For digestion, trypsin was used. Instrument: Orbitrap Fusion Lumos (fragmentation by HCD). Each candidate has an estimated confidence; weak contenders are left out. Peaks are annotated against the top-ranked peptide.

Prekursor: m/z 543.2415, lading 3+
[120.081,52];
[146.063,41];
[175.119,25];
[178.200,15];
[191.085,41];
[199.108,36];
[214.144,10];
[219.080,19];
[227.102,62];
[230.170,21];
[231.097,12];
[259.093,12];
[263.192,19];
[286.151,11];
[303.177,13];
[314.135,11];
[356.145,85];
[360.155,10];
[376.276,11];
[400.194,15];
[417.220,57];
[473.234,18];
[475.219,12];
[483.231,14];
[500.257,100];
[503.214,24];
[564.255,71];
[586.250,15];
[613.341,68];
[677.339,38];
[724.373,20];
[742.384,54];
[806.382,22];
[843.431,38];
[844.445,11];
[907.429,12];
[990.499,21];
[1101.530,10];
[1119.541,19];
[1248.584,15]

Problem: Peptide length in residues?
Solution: Peptide length = 13 residues.

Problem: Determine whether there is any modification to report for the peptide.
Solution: Yes, the following: oxidation on M10.

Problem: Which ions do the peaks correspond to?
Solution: 500.26 -> y4-CH4SO+; 356.15 -> internal PEE; 564.26 -> y4+; 613.34 -> y5-CH4SO+; 417.22 -> y3+; 742.38 -> y6-CH4SO+; 120.08 -> F immonium; 191.09 -> a2+; 843.43 -> y7-CH4SO+; 677.34 -> y5+; 175.12 -> y1+; 503.21 -> internal PEEF; 806.38 -> y6+; 990.50 -> y8-CH4SO+; 1119.54 -> y9-CH4SO+; 219.08 -> b2+; 1248.58 -> y10-CH4SO+; 400.19 -> y3-NH3+; 303.18 -> y2+; 907.43 -> y7+; 314.14 -> internal SPE; 286.15 -> y2-NH3+

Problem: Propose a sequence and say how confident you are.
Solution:
1. MSPEEFTEIM[Oxidation]NQR	99%

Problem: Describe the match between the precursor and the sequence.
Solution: Compared with the calculated m/z (543.2412), the error amounts to +0.5 ppm.

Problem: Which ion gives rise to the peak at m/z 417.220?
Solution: For m/z 417.220, the assignment is y3+: the last 3 residues (NQR), charge 1+.